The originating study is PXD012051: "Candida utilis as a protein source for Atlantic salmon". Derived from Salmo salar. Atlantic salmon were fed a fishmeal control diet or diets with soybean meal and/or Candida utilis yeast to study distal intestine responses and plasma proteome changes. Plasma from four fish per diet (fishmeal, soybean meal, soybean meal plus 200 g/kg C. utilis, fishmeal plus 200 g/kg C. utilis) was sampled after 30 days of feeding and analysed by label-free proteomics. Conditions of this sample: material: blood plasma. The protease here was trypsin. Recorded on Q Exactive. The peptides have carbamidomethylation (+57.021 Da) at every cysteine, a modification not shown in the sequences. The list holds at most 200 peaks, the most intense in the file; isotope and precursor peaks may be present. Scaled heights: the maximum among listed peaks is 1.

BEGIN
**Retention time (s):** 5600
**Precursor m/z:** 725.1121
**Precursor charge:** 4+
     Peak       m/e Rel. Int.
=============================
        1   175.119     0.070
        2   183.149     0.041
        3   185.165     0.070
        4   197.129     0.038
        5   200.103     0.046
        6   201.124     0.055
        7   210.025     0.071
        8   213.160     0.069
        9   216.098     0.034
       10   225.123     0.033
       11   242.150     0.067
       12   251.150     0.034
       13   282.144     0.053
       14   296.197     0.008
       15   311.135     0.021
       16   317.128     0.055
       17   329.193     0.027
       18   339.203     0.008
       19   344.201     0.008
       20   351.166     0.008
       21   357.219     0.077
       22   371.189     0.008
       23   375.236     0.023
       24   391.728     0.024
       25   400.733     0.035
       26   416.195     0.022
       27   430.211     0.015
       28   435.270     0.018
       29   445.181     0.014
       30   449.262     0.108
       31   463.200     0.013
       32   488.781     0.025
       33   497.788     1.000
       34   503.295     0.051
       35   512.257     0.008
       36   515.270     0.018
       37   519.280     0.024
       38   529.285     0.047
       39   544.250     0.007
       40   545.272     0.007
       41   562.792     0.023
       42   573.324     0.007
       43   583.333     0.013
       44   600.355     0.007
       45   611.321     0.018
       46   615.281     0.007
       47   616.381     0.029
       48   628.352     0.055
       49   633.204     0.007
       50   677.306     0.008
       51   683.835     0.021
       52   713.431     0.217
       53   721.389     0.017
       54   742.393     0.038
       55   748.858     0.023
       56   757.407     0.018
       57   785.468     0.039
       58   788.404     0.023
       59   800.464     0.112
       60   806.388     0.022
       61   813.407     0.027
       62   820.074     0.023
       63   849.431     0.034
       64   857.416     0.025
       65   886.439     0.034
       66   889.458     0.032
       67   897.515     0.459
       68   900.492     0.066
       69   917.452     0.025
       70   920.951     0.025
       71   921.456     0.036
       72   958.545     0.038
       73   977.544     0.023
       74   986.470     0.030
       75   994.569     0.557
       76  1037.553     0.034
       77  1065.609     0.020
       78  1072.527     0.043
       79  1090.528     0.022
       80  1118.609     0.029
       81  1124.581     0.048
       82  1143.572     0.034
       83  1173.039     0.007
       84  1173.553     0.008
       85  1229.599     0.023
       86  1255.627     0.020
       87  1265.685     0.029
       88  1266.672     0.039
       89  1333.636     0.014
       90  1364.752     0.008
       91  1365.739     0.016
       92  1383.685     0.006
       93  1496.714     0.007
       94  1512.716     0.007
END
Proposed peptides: {"LQAQLEDKMSQLEQMSHDNGNLVLR": 0.90}
Modified residues: none
Molecular formula: C120H201N37O42S2
Theoretical neutral mass: 2896.4171 Da
Error: +0.7 ppm
Backbone bonds with an ion: 12 of 24
Protein's organism: Salmo salar
Neutral mass: 2896.419 Da
Residues whose order the peaks leave open: L1-Q2, A3-K8, S10-Q11, N19-L24
Peak identities: 175.12 is y1+, 225.12 is b2-NH3+, 242.15 is b2+, 519.28 is y9++, 562.79 is y10++, 683.84 is y12-NH3++, 785.47 is y7+, 813.41 is y14++, 900.49 is y8+, 920.95 is y16++, 921.46 is y16++ 13C, 986.47 is y17++, 1037.55 is y9+, 1124.58 is y10+, 1255.63 is y11+, 1383.69 is y12+, 1512.72 is y13+